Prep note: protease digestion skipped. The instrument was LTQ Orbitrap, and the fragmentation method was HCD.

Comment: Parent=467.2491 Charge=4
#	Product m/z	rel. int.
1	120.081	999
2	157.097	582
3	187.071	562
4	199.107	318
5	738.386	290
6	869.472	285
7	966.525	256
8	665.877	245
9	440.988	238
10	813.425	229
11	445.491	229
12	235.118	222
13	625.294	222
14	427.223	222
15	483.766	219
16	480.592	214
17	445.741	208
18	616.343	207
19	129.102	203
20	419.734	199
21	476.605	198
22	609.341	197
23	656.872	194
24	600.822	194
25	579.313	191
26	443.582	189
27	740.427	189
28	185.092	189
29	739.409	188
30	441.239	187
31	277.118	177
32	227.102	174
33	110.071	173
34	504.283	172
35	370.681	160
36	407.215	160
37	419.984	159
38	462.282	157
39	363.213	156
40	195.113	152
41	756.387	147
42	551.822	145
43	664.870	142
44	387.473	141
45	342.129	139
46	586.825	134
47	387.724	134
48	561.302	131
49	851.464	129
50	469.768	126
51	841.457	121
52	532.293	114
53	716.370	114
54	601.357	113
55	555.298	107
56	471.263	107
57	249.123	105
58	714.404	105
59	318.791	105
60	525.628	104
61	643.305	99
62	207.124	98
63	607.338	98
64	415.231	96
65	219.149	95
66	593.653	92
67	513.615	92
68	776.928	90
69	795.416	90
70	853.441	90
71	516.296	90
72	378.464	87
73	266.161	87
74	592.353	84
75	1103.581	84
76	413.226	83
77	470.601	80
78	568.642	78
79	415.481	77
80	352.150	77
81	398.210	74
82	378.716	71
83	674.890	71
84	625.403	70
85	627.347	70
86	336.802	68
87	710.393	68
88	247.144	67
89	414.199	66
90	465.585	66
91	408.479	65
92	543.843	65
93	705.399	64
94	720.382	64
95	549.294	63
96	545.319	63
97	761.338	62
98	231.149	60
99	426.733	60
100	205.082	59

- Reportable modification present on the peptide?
  The answer is no.

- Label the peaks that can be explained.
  {"110.071": "imm H", "120.081": "imm F", "157.097": "a2", "185.092": "b2", "187.071": "y2-H2O", "205.082": "y2", "342.129": "int(PED)", "352.150": "y3", "363.213": "int(PHK)", "398.210": "y7-H2O^2+", "407.215": "y7^2+", "414.199": "b7^2+", "445.491": "y15^4+", "445.741": "y15^4+ isotope", "462.282": "int(PHKV)", "504.283": "int(KVFE)", "561.302": "y14^3+", "579.313": "y5", "593.653": "y15^3+", "716.370": "y6", "776.928": "y13^2+", "795.416": "y7-H2O", "813.425": "y7", "841.457": "y14^2+"}

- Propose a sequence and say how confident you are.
  SPEDLERLLPHKVFEG
P(correct): 99%